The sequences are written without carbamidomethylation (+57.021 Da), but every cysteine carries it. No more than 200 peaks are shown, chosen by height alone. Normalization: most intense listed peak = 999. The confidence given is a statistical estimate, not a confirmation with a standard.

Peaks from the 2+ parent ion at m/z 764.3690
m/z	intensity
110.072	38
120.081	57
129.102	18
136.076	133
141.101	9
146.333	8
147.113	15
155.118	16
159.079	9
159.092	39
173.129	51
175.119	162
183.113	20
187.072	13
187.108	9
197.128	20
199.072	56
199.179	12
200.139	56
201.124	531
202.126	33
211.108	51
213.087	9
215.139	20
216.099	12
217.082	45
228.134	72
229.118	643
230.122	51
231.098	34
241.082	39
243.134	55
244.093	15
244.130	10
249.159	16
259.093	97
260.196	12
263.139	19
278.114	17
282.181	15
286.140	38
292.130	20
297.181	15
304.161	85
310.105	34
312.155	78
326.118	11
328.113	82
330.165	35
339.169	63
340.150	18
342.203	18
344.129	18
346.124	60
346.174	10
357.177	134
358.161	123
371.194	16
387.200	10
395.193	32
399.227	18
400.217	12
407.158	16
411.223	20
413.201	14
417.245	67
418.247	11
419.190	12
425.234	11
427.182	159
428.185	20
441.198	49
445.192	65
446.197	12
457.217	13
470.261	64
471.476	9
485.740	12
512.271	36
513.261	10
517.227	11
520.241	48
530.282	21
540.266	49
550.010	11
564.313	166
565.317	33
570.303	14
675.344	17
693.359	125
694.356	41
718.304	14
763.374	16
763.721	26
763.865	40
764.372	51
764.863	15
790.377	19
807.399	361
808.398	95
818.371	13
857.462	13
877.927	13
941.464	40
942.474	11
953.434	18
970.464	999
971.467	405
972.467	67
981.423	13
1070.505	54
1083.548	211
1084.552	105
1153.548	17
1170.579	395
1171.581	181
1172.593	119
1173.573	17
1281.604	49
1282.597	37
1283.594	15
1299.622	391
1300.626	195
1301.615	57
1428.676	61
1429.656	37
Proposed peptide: VEESIYNEFLER [99%]
Formula: C68H102N16O24 | Calculated mass: 1526.7253 Da | Error: -1.2 ppm | Share of listed intensity explained: 81% | Bond coverage: 11 of 11 | Measured neutral mass: 1526.723 Da
Fragment ions:
ion	m/z
imm(F)	120.081
imm(Y)	136.076
y1	175.119
internal ES-H2O	199.072
a2	201.124
a2+i	202.126
b2-H2O	211.108
internal LE-CO	215.139
internal NE-CO	216.099
internal ES	217.082
b2	229.118
b2+i	230.122
internal EE-CO	231.098
internal EE-H2O	241.082
internal LE	243.134
internal NE	244.093
internal EE	259.093
internal YN	278.114
y2	304.161
internal EES-H2O	328.113
a3	330.165
b3-H2O	340.150
internal EES	346.124
b3	358.161
y3-NH3	400.217
internal YNE	407.158
y3	417.245
y3+i	418.247
b4-H2O	427.182
b4-H2O+i	428.185
b4	445.192
b4+i	446.197
y7²⁺	485.740
internal IYNE	520.241
b5-H2O	540.266
y4	564.313
y4+i	565.317
y5-H2O	675.344
y5	693.359
y5+i	694.356
precursor²⁺	764.372
y6-NH3	790.377
y6	807.399
y6+i	808.398
y7-NH3	953.434
y7	970.464
y7+i	971.467
y7+2i	972.467
y8	1083.548
y8+i	1084.552
y9-NH3	1153.548
y9	1170.579
y9+i	1171.581
y9+2i	1172.593
y10-H2O	1281.604
y10-H2O+i	1282.597
y10-H2O+2i	1283.594
y10	1299.622
y10+i	1300.626
y11	1428.676

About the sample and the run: Organism: Homo sapiens. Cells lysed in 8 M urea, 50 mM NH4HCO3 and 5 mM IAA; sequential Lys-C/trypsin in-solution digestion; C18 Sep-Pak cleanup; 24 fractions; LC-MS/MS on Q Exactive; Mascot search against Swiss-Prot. Experimental condition: run type: fraction series; strain: Hep3B; material: cells; health: hepatocellular carcinoma; method: Q Exactive, data-dependent LC-MS/MS; fraction: fraction 23. Fragmentation | HCD.